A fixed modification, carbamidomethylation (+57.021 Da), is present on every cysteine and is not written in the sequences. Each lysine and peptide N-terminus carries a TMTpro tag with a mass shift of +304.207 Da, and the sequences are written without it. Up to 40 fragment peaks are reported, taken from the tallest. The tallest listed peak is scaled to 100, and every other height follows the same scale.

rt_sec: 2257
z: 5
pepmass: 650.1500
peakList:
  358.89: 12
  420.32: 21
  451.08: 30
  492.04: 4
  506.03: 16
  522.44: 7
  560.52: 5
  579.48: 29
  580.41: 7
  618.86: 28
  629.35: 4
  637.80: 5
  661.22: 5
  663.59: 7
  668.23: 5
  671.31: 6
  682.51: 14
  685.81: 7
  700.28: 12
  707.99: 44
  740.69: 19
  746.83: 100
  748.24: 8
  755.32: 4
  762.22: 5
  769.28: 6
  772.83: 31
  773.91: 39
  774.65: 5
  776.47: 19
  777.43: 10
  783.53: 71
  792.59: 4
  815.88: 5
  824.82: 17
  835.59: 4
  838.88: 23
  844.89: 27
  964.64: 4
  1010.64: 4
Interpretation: DPAGMPHPETGKDLYEPSHGAK
Match probability: 0.99
Modified residues: only the fixed ones
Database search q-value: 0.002
Species: Homo sapiens
Observed mass: 3245.714 Da
Stretches of unproven order: P2-M5, P6-H7, P8-E9, T10-E16, P17-S18, A21-K22
Identified fragments: 746.83: y15³⁺; 783.53: b16³⁺; 451.08: y6²⁺; 579.48: y3; 618.86: b9²⁺; 844.89: b18³⁺; 420.32: b1; 776.47: b5; 824.82: y17³⁺; 506.03: b7²⁺; 358.89: y4²⁺; 777.43: b5 iso1; 580.41: y3 iso1; 522.44: y2; 1010.64: b7

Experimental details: Origin (species): Homo sapiens. Recorded for this sample: strain: Ramos; material: cells. Peptides were generated by digestion with trypsin. Peptides were fragmented with CID. Expect fragment mass errors of up to 0.5 m/z.